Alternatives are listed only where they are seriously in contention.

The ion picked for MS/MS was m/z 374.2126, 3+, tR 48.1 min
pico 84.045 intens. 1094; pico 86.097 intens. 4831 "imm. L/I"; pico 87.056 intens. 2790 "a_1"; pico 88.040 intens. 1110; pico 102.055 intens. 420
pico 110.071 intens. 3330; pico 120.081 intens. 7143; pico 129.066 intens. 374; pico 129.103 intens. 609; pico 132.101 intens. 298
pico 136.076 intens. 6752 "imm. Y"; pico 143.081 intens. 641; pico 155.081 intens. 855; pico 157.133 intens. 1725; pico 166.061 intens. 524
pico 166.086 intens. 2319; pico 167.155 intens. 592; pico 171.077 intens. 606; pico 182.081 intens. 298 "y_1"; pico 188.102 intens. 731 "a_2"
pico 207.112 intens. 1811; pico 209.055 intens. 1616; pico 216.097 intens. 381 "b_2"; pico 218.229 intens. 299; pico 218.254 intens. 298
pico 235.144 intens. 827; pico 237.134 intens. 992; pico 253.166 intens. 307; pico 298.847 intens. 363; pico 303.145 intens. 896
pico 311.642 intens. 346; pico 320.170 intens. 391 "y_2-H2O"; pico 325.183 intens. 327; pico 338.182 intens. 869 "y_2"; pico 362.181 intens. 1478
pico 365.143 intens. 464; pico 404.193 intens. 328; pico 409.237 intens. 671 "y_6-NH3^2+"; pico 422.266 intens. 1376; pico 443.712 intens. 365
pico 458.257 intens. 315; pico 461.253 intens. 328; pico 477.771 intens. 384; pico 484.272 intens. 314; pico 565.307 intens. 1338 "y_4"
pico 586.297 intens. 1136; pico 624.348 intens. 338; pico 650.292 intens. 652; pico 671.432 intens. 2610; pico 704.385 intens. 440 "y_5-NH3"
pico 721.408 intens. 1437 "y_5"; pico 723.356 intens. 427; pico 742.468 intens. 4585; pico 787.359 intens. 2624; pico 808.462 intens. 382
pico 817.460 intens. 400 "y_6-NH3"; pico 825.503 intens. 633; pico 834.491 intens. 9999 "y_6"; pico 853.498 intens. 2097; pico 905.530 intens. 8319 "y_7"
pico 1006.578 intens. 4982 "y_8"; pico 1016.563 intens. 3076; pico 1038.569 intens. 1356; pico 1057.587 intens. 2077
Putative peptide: NTALRNLRY
Probability correct: 0.99
Error: +1.0 ppm; Explained intensity: 44%; Bonds covered: 7 of 8; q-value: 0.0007; Source protein: Zinc finger protein 280D (ZNF280D, Q6N043); Protein positions: 611-619; Protein's organism: Homo sapiens; Measured neutral mass: 1119.616 Da

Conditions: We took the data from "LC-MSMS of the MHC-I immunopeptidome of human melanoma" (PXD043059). Species of origin: Homo sapiens. Sample conditions: extract: MHC class I immunoprecipitated peptides. Sample preparation did not include digestion with a protease. Run on orbitrap.